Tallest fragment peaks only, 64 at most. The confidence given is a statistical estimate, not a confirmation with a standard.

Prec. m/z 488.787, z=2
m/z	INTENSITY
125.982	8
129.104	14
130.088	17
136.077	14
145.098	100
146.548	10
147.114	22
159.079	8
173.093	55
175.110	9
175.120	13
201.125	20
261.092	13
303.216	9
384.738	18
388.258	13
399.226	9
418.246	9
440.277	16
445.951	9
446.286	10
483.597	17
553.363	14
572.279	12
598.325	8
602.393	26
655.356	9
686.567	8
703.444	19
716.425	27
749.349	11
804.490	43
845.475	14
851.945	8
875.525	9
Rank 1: TATTTIQLK 99%
Monoisotopic mass: 975.5601 Da; Explained intensity: 51%; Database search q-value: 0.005; Organism: Trichoplusia ni
Fragment annotation:
- y1, 147.114
- y3, 388.258
- y5, 602.393
- y6, 703.444
- y7, 804.490
- y8, 875.525
- b2, 173.093
- y1-H2O, 129.104
- y1-NH3, 130.088
- a2, 145.098

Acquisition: Species sampled: Trichoplusia ni. The peptides result from digestion with trypsin. Run on Orbitrap Exploris 480, fragmented with HCD.